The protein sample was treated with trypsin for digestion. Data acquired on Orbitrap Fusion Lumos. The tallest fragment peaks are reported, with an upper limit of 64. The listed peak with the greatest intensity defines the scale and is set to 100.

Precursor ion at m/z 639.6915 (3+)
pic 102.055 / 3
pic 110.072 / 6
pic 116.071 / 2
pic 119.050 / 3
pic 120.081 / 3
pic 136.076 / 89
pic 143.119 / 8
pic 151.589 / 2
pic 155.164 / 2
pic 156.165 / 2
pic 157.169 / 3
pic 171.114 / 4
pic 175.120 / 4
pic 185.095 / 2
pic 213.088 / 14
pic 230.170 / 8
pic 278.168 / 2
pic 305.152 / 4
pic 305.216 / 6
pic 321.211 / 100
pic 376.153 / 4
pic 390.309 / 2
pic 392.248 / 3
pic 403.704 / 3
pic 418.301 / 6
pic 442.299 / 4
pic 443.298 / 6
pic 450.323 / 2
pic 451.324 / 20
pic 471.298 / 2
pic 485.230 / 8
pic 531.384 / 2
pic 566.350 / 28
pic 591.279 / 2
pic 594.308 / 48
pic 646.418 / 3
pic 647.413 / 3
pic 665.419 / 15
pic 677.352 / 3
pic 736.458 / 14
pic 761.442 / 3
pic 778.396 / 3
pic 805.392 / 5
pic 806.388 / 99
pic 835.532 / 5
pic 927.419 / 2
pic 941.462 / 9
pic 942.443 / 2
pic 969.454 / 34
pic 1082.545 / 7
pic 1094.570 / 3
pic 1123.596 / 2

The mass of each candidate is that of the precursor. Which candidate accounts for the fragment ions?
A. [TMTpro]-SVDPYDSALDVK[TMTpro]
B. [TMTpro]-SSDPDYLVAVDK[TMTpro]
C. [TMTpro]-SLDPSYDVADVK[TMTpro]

B. Matched b and y ions: 3 for A, 10 for B and 6 for C.

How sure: secure
Peaks accounted for:
imm Y 136.076
internal-VA-CO 143.119
internal-VA 171.114
internal-DP-CO 185.095
internal-DP 213.088
whole tag 305.216
internal-PDY 376.153
b1 392.248
y1 451.324
y2 566.350
b3 594.308
y3-H2O 647.413
y3 665.419
y4 736.458
a5 778.396
b5 806.388
y5 835.532
a6 941.462
b6 969.454
b7 1082.545